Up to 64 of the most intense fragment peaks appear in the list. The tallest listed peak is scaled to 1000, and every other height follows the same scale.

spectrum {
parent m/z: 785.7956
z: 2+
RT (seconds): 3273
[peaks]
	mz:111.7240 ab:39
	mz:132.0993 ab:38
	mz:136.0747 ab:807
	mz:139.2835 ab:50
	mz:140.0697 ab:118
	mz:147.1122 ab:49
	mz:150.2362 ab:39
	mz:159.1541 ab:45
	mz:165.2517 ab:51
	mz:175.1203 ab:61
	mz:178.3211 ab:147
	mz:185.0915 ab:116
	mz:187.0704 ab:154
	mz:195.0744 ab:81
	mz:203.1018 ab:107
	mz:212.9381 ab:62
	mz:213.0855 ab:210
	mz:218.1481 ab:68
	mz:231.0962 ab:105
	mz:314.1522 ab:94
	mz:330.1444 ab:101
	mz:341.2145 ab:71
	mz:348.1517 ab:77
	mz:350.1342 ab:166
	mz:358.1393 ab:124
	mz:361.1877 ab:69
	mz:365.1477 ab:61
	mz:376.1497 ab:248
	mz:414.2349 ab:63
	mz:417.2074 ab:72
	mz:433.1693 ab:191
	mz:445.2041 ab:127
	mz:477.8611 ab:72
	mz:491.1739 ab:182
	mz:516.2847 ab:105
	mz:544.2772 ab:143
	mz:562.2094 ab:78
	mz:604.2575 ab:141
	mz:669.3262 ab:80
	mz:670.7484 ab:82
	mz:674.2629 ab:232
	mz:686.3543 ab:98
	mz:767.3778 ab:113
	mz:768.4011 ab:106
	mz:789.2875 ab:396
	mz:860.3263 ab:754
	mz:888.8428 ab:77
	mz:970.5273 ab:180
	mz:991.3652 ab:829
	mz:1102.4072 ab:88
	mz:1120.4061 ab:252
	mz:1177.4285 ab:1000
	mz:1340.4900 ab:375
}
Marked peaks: [(1177.4285, "y9"), (991.3652, "y7"), (136.0747, "imm(Y)"), (860.3263, "y6"), (789.2875, "y5"), (1340.4900, "y10"), (1120.4061, "y8"), (376.1497, "b3-H2O"), (674.2629, "y4"), (213.0855, "b2-H2O"), (433.1693, "b4-H2O"), (350.1342, "int YGE"), (187.0704, "int GE"), (203.1018, "a2"), (231.0962, "b2"), (670.7484, "y10++"), (562.2094, "b5-H2O"), (218.1481, "y2"), (147.1122, "y1")]
Call: ETYGEMADC[+125.0477]C[+125.0477]AK 0.99
PTMs: N-ethylmaleimide on C9 and N-ethylmaleimide on C10
Monoisotopic mass: 1569.5786 Da
Mass error: -1.2 ppm
Matched intensity: 66%
Backbone bonds with an ion: 9 of 11
Measured neutral mass: 1569.577 Da

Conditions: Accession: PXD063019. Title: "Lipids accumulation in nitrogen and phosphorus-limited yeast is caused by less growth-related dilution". Organisms in this study: Yarrowia lipolytica and Rhodotorula toruloides. For digestion, trypsin was used. The peptide ions were fragmented by HCD.